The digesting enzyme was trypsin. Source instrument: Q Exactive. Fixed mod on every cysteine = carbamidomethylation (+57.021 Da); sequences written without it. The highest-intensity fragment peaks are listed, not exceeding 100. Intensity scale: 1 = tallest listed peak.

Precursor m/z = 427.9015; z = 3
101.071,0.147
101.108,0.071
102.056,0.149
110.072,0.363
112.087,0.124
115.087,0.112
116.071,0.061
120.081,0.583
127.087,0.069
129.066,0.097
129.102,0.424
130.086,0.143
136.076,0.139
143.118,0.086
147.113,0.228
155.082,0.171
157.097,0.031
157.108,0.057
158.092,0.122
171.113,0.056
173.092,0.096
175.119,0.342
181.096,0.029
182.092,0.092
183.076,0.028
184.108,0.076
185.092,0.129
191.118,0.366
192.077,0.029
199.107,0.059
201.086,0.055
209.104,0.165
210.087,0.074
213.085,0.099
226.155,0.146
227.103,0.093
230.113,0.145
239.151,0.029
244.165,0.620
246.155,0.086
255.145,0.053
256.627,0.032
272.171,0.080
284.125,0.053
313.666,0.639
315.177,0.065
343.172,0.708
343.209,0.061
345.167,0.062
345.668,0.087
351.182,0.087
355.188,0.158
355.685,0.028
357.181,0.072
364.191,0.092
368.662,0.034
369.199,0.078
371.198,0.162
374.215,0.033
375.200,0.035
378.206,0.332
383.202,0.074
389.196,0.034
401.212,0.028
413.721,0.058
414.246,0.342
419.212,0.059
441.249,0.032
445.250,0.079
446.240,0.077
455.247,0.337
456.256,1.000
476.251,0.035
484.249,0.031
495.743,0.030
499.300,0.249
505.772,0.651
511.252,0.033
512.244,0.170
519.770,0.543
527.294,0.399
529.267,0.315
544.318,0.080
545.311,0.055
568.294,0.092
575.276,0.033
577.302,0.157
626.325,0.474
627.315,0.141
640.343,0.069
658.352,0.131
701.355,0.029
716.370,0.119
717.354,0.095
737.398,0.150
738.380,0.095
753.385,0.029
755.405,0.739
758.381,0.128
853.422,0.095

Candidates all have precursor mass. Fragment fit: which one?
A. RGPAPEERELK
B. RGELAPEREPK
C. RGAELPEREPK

B, peptide RGELAPEREPK. Looking at matched b and y ions, we get 2 for A, 13 for B and 10 for C.

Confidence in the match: 0.99
Peak labels: {"imm K": 101.108, "imm E": 102.056, "imm R-NH3": 112.087, "y1-H2O+": 129.102, "y1-NH3+": 130.086, "y1+": 147.113, "y2-H2O+": 226.155, "y2+": 244.165, "b5-H2O++": 255.145, "a3+": 315.177, "b3+": 343.172, "y6-H2O++": 369.199, "y6++": 378.206, "internal-PER": 383.202, "y7++": 413.721, "b8-H2O++": 446.240, "b8++": 455.247, "b4+": 456.256, "a5+": 499.300, "b9-NH3++": 511.252, "internal-PERE": 512.244, "b9++": 519.770, "b5+": 527.294, "b10++": 568.294, "y5-H2O+": 640.343, "y5+": 658.352, "y6-H2O+": 737.398, "y6-NH3+": 738.380, "b7+": 753.385, "y6+": 755.405}
Probable co-eluting peptide: AFAHHGDVAQAR/3 at m/z 427.21, with y1+ 175.119, y2+ 246.155, y3+ 374.215, y4+ 445.250, y5+ 544.318, y7+ 716.370, y8+ 853.422